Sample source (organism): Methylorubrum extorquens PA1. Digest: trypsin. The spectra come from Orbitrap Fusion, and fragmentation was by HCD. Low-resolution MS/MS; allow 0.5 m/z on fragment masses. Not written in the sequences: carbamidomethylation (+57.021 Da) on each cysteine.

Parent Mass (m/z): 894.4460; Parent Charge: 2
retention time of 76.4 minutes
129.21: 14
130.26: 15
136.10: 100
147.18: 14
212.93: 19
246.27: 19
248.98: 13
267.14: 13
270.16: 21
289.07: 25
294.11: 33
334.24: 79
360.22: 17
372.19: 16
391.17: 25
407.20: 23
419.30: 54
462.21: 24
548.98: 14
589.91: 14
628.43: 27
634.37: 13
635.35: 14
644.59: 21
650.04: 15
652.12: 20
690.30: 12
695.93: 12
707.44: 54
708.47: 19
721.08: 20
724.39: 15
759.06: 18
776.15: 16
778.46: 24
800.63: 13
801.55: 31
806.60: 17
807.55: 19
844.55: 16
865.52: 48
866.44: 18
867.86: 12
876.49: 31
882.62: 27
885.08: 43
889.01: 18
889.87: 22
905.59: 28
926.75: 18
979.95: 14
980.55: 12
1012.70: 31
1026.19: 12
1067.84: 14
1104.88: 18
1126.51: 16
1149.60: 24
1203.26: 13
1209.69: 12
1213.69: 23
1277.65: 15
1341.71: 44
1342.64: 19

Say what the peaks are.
[(129.21, "y1-H2O"), (136.10, "Y immonium"), (147.18, "y1"), (294.11, "y2"), (334.24, "b3"), (407.20, "y3"), (419.30, "a4"), (778.46, "y6"), (865.52, "y7"), (866.44, "y7 13C"), (885.08, "precursor-H2O++"), (905.59, "b9-H2O"), (1012.70, "y8"), (1126.51, "y9"), (1213.69, "y10"), (1341.71, "y12"), (1342.64, "y12 13C")]

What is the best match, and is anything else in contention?
IGYIGASNFSGWQLM[Oxidation]K
Certainty: near certain, 99%

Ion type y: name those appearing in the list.
y1, y2, y3, y6, y7, y8, y9, y10 and y12.